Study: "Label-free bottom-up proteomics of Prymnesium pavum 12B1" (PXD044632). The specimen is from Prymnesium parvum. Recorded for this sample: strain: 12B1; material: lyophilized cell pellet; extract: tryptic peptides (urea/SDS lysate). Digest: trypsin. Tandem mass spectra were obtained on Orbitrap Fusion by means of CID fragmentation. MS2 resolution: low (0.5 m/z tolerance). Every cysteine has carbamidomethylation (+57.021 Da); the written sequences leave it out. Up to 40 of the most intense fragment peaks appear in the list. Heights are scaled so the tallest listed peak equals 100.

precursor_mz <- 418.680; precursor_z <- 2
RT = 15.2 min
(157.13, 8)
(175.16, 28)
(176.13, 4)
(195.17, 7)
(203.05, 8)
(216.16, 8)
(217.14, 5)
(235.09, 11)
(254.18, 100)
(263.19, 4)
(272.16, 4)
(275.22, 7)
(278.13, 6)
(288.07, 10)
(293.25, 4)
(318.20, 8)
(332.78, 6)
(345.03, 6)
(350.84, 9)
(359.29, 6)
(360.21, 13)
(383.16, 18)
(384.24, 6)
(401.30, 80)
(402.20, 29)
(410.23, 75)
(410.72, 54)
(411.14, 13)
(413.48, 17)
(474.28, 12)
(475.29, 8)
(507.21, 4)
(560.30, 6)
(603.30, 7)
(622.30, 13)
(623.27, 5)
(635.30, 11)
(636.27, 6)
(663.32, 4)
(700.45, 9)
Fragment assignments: {"175.16": "y1 or a2", "474.28": "y4", "288.07": "y2", "157.13": "y1-H2O", "203.05": "b2", "359.29": "y3", "345.03": "b3-H2O"}
Matches:
  DSCDAIR (probable, 95%)
Modifications: only the fixed ones
Calculated mass: 835.3494 Da
Bonds covered: 4 of 6
From protein: NAD(P) transhydrogenase, mitochondrial (AB1Y20_001722, A0AB34K939)